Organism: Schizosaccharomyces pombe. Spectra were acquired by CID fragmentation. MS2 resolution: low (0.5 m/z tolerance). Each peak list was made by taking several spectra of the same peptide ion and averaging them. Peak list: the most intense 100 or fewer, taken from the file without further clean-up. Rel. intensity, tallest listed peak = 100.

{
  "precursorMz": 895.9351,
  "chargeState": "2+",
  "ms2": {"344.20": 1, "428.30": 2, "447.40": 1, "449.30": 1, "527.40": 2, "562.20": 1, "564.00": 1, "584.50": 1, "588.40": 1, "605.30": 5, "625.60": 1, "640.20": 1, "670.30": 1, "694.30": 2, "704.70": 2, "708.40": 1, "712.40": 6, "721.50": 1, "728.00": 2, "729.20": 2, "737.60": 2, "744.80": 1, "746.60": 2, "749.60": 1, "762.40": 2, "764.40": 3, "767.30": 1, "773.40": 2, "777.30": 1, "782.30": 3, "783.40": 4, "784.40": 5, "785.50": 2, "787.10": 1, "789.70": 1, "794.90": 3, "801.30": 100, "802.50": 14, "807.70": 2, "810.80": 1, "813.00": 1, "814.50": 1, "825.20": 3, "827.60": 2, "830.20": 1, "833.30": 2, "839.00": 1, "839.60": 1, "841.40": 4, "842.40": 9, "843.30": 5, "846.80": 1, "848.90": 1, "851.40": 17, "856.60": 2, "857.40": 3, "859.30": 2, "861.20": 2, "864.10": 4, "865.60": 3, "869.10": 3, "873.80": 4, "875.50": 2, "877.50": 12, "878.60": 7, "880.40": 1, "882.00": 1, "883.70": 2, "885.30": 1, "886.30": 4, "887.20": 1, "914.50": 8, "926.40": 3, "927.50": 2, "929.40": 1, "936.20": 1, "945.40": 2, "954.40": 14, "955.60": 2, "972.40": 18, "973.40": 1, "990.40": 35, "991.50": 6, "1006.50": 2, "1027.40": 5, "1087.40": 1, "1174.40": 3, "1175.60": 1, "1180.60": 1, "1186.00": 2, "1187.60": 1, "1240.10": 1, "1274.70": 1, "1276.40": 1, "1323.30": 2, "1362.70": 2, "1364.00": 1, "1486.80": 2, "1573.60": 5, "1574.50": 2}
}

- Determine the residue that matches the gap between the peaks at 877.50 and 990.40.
  Difference 112.90, in line with leucine or isoleucine (L/I) (residue mass 113.08).

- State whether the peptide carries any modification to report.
  Yes, namely oxidation on M7.

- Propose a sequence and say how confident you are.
  - LDAESTM(+15.99)LLPVHYSQA (prob. 99%)

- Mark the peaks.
  801.30 y7
990.40 b9
972.40 b9-H2O
851.40 b15++
877.50 b8
842.40 b15-H2O++
914.50 y8
878.60 b8 13C
991.50 b9 13C
1027.40 y9
1573.60 b14
605.30 y5
784.40 y7-NH3
783.40 y7-H2O
764.40 b7
1174.40 y10
859.30 b8-H2O
1574.50 b14 13C
1362.70 y12
785.50 y7-NH3 13C
973.40 b9-H2O 13C
1175.60 y10 13C

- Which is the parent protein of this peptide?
  U1 snRNP-associated protein usp109 (usp109, O94621), residues 350 to 365.

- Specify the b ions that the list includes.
  b7, b8, b9, b14 and b15.

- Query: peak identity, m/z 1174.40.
  Ion y10 is the peak at m/z 1174.40: the last 10 residues (MLLPVHYSQA), charge 1+.

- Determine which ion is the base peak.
  The ion observed at m/z 801.30 is y7. It represents the last 7 residues (PVHYSQA), charge 1+.